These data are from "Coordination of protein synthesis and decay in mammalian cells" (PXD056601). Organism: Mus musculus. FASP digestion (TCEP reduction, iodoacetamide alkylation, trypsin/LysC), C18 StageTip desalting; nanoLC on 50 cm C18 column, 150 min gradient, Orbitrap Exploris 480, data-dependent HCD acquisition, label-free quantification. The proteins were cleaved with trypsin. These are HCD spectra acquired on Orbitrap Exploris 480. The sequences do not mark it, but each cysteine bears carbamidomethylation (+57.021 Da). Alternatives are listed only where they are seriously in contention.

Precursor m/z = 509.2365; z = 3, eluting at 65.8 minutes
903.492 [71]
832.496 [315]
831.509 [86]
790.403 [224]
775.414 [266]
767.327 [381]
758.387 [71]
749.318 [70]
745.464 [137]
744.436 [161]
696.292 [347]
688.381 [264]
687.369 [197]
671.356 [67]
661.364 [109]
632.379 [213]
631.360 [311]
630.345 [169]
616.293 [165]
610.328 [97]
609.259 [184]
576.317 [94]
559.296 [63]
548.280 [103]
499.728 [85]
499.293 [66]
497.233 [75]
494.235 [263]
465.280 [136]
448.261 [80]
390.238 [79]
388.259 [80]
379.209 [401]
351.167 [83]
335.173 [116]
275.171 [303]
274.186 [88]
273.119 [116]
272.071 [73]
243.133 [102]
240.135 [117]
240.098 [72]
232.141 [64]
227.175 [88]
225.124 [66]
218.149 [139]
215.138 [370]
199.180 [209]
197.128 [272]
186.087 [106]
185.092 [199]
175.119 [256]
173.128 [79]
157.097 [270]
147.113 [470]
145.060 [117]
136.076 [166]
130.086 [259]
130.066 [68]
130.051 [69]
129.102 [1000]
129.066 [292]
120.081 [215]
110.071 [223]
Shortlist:
1) EKEQLMASDDFGR 99%
Modifications: none | Formula: C63H100N18O24S | Error: -0.1 ppm | Backbone bonds with an ion: 7 of 12 | Protein: Spectrin alpha chain, non-erythrocytic 1 (Sptan1, P16546) | Taxon: Mus musculus
Explained peaks:
- 120.08: imm(F)
- 175.12: y1
- 185.09: b3-H2O(2+)
- 232.14: y2
- 240.14: b2-H2O
- 379.21: y3
- 494.24: y4
- 497.23: b4-H2O
- 609.26: y5
- 610.33: b5-H2O
- 696.29: y6
- 749.32: y7-H2O
- 767.33: y7
Probably co-isolated: EIAQQLGMK (2+, m/z 509.27): y1 147.11, b2 243.13, y3 335.17, y4 448.26, y5 576.32, y7 775.41